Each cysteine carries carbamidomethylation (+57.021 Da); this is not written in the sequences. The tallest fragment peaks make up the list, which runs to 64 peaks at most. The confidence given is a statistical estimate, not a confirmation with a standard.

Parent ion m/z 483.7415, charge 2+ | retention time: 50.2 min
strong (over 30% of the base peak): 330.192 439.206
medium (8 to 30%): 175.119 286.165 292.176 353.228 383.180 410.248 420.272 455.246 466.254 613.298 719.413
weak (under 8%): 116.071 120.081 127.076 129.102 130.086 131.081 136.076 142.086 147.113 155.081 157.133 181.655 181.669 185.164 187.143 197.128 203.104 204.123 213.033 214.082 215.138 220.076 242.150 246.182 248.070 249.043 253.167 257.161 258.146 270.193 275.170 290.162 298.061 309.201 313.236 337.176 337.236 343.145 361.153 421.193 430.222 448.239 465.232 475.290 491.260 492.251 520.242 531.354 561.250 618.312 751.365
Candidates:
  SCGMTAIVK | high
Modified residues: only the fixed ones
Molecular formula: C39H71N11O13S2
Mass error: +1.1 ppm
Protein match: Phosphopantetheine adenylyltransferase (coaD, P9WPA5)
Taxon: Mycobacterium tuberculosis
Order taken from the database: S1-C2, G3-M4, T5-I7
Identified fragments: 129.102 (y1-H2O), 130.086 (y1-NH3), 147.113 (y1), 220.076 (a2), 246.182 (y2), 248.070 (b2), 531.354 (y5), 719.413 (y7)

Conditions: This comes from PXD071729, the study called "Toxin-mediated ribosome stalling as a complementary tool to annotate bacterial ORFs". Taxon: Mycobacterium tuberculosis H37Rv. The protease here was trypsin. The instrument in this experiment was Orbitrap Eclipse.